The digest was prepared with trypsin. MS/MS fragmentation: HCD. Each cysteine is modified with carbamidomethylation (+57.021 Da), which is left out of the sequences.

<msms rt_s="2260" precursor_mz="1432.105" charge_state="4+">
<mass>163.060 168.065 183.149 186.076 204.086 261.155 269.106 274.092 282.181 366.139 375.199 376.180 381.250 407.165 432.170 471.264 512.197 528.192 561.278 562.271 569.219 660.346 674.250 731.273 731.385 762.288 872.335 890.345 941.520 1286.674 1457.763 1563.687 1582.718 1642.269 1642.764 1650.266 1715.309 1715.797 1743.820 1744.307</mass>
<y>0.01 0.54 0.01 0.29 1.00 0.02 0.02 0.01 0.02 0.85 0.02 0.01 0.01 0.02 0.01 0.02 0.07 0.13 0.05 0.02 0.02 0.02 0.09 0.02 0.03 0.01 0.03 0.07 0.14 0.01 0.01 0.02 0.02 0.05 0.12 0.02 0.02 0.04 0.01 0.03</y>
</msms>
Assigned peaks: no ion series assigned
Assignment: no peptide assigned